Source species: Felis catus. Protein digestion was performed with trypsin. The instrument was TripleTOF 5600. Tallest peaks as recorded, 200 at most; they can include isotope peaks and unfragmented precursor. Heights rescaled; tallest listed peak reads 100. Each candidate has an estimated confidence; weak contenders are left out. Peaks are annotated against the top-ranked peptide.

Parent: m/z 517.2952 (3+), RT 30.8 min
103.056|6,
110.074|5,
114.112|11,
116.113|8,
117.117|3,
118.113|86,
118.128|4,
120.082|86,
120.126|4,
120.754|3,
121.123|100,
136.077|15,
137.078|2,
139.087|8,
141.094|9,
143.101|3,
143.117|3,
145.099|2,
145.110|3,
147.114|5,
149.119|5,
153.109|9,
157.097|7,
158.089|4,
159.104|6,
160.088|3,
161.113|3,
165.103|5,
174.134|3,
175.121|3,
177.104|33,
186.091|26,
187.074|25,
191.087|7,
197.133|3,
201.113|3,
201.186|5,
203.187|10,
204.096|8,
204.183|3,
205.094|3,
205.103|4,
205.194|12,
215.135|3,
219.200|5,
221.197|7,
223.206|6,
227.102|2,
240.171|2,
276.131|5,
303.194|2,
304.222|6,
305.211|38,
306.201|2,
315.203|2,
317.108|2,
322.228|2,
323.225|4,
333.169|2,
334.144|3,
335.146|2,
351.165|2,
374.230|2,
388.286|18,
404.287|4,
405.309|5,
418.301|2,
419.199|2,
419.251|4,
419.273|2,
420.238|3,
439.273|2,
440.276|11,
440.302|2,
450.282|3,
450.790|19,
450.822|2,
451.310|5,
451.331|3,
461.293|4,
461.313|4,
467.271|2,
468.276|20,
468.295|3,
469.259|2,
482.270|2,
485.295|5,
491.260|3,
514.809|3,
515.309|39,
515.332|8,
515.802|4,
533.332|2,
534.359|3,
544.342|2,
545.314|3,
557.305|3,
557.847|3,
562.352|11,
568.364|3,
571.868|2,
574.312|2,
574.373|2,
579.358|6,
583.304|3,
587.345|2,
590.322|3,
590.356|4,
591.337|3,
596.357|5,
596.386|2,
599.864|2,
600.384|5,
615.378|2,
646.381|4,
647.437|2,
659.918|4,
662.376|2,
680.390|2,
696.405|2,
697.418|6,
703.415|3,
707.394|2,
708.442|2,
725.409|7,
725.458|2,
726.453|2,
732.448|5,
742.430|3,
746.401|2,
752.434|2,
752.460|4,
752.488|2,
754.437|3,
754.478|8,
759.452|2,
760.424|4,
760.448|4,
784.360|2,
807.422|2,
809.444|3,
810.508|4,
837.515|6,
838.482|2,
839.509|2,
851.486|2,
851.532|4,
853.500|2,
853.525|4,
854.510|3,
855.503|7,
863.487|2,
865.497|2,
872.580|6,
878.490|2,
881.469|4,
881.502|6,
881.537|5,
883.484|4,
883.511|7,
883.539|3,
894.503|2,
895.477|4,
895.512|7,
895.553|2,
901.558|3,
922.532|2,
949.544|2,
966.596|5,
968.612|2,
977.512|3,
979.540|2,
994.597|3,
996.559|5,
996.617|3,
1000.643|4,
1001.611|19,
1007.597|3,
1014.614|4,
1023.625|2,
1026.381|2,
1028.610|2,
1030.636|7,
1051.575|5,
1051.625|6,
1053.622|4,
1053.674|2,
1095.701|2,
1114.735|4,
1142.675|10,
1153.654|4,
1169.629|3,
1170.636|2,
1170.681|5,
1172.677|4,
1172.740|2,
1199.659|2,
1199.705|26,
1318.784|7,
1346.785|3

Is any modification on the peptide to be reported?
Yes. To report: an iTRAQ 8-plex tag on the N-terminus and an iTRAQ 8-plex tag on K2.

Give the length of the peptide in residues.
Its length is 8 residues.

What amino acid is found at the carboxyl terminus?
Residue: glycine (G).

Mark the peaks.
204.096 (y2 +QG); 351.165 (y3 +F); 468.276 (b1 +[iTRAQ8plex]-Y); 450.790 (b2^2 +K[iTRAQ8plex]); 515.309 (b3^2 +E); 1142.675 (b4 +L); 1199.705 (b5 +G); 1346.785 (b6 +F); 187.074 (y2-NH3); 334.144 (y3-NH3); 883.539 (b2-NH3); 440.276 (a1); 872.580 (a2); 1001.611 (a3); 1318.784 (a6); 732.448 (internal K[iTRAQ8plex]ELG); 136.077 (immonium Y); 305.211 (tag ion); 114.112 (reporter); 116.113 (reporter); 117.117 (reporter); 118.113 (reporter)

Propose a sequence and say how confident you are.
[iTRAQ8plex]-YK[iTRAQ8plex]ELGFQG - high

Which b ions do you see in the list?
b1, b2, b3, b4, b5 and b6.

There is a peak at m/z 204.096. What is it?
The signal at m/z 204.096 is annotated y2: the last 2 residues (QG), charge 1+.